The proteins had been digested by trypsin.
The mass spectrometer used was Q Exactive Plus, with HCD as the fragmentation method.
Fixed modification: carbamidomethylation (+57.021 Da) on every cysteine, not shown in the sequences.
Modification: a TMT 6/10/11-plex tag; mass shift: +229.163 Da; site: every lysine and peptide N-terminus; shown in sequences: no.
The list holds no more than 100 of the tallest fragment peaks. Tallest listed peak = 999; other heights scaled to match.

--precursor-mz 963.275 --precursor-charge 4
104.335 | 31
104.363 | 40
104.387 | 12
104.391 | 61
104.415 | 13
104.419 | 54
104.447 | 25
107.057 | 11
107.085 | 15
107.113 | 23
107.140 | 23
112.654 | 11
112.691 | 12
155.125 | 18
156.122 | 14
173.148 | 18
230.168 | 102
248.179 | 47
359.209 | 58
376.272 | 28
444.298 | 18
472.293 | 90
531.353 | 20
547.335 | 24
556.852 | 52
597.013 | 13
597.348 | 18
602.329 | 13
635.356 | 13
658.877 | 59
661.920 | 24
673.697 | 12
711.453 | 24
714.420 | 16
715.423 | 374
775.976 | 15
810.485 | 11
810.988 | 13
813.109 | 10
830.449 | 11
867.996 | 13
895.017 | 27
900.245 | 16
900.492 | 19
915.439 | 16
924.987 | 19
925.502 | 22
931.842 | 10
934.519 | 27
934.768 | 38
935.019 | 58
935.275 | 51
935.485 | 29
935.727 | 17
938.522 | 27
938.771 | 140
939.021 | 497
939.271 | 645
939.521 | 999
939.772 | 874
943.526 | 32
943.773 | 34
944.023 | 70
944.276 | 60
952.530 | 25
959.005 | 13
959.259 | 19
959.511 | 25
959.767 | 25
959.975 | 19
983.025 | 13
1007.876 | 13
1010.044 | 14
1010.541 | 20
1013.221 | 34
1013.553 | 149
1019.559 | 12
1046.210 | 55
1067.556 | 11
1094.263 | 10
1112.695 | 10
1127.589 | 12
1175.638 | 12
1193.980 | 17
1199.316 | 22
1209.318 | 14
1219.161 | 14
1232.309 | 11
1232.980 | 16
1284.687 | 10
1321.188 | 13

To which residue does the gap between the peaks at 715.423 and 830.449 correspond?
Between the peaks lies a gap of 115.026, matching aspartate (D), for which the residue mass is 115.027.

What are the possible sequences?
EIPVSKPLVES[Phospho]NDDKDKEDPAGGGK (confidence 0.99)

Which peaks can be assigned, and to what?
intact tag at 230.168; b1 at 359.209; y1 at 376.272; a2 at 444.298; b2 at 472.293; y4 at 547.335; b6^2 at 556.852; y11^3 at 597.013; y11^3 13C at 597.348; int. DKE at 602.329; y12^3 at 635.356; y9^2 at 658.877; b8^2 at 661.920; y13^3 at 673.697; b9^2 at 711.453; y6 at 715.423; b10^2 at 775.976; b11-98^2 at 810.485; b11-98^2 13C at 810.988; y7 at 830.449; y11^2 at 895.017; precursor-98^4 at 938.771; precursor-98^4 13C at 939.021; precursor-98^4 13C2 at 939.271; precursor-98^4 13C3 at 939.521; y12-18^2 at 943.526; y12-17^2 at 944.023; y12^2 at 952.530; precursor-17^4 at 959.005; precursor-17^4 13C at 959.259; precursor-17^4 13C2 at 959.511; precursor-17^4 13C3 at 959.767; y13^2 at 1010.044; y13^2 13C at 1010.541; b6 at 1112.695